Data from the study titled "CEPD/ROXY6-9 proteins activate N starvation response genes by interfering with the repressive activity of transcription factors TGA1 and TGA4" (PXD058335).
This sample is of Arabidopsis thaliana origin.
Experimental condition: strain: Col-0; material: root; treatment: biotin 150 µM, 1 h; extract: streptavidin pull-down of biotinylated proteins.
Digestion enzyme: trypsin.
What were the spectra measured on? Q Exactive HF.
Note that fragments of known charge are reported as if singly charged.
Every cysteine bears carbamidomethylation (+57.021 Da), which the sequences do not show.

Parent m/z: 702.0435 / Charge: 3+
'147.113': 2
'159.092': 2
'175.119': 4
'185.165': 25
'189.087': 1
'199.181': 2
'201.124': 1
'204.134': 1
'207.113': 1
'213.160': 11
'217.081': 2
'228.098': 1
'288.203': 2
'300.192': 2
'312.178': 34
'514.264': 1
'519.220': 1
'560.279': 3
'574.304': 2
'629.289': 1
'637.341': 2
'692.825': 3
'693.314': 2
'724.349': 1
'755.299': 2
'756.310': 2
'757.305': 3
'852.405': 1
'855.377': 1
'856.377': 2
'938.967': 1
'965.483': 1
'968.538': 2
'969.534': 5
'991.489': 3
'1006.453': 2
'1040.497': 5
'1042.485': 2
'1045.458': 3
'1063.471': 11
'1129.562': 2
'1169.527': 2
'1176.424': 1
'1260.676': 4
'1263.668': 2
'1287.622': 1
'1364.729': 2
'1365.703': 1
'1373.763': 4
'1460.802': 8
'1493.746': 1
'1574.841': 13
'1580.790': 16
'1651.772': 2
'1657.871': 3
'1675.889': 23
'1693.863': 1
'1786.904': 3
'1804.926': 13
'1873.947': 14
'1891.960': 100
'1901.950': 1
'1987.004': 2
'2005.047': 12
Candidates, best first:
#1 VLSETNSLLRPQEPLDHR [almost certain]
Modified residues: none
Formula: C90H150N28O30
Calculated mass: 2103.1073 Da
Precursor mass error: +0.7 ppm
Intensity explained: 72%
Backbone bonds with an ion: 13 of 17
Order taken from the database: P11-E13, P14-D16
Fragment annotation:
mz,ion
175.119,y1
185.165,a2
189.087,internal-SE-CO
201.124,internal-LS
213.160,b2
217.081,internal-SE
300.192,b3
312.178,y2
574.304,y9^2+
637.341,y5
991.489,y8
1260.676,y10
1373.763,y11
1460.802,y12
1574.841,y13
1657.871,y14-H2O
1675.889,y14
1804.926,y15
1873.947,y16-H2O
1891.960,y16
2005.047,y17